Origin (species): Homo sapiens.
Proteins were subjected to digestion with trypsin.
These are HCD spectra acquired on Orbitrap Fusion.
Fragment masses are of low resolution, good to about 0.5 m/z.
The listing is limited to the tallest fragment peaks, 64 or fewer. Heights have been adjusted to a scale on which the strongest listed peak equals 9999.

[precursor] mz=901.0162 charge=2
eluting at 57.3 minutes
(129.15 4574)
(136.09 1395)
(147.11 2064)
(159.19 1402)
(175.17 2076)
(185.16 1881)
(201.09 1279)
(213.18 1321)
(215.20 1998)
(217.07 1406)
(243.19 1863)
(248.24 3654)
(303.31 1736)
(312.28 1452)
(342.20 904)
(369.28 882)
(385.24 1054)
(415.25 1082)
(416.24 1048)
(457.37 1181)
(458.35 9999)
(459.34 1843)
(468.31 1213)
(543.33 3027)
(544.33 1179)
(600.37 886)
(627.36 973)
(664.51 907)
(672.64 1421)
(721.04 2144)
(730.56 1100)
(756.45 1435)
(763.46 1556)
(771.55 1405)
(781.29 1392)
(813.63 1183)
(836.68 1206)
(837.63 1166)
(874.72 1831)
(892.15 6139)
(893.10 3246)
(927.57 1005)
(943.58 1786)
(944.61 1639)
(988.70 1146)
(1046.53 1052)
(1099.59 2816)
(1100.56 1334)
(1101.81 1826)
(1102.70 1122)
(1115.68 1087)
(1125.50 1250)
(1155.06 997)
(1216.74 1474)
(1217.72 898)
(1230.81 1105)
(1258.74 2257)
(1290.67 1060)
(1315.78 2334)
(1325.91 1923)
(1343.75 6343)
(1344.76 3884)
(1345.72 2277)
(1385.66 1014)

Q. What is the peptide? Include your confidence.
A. ELVDKNIDRFIPITK
ID confidence: confident
Alternative assignments: none found

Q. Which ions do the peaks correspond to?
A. 147.11 (y_1) | 248.24 (y_2) | 458.35 (y_4) | 874.72 (y_7) | 1102.70 (y_9) | 1216.74 (y_10) | 730.56 (y_12^2+) | 836.68 (y_14^2+) | 243.19 (b_2) | 342.20 (b_3) | 457.37 (b_4) | 927.57 (b_8) | 1230.81 (b_10) | 1343.75 (b_11) | 129.15 (y_1-H2O) | 215.20 (a_2) | 1315.78 (a_11) | 892.15 (precursor-H2O^2+) | 459.34 (y_4 13C) | 1217.72 (y_10 13C)

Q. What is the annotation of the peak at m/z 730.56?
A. The ion observed at m/z 730.56 is y_12^2+. It represents the last 12 residues (DKNIDRFIPITK), charge 2+.

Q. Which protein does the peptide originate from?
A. Protein YIF1B (YIF1B, Q5BJH7), residues 94 to 108.

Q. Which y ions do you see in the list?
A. y1, y2, y4, y7, y9, y10, y12 and y14.

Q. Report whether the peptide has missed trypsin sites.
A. Yes; the enzyme missed 2, after K5 and R9.